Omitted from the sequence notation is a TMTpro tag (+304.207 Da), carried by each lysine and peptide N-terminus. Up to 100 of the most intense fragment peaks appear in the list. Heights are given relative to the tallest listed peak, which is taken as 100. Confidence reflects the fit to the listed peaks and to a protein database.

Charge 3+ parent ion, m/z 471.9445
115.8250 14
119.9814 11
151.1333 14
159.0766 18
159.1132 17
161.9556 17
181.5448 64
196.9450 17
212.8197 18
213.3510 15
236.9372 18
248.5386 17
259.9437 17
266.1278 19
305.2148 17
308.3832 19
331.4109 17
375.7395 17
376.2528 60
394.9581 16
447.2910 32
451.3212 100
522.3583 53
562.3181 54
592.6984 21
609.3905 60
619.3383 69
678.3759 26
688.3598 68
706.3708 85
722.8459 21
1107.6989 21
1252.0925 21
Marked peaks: y1 +K (451.3212) | y2 +A (522.3583) | y3 +S (609.3905) | b1 +A (376.2528) | b2 +A (447.2910) | b3 +D (562.3181) | b4 +G (619.3383) | b5 +S (706.3708) | b5-H2O (688.3598) | a5 (678.3759) | internal SA (159.0766) | tag ion (305.2148)
Candidate: AADGSVSAK
Chance of being right: 0.99
Mods: only the fixed ones
Precursor mass error: -0.3 ppm
Matched intensity: 61%
Bond coverage: 8 of 8
Protein match: Noelin-2 (Olfm2, Q8BM13)
Position in protein: 103-111
Neutral mass: 1412.812 Da
Order not shown by the fragments: none

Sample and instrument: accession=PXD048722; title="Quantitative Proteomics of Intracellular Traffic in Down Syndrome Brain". Sampled organism(s): Mus musculus. Sample conditions: strain: Ts65Dn x B6C3F1 offspring; material: cerebral cortex synaptic fraction; extract: Triton-insoluble synaptic fraction. Proteins were proteolysed with trypsin. The measurements were made on Orbitrap Fusion.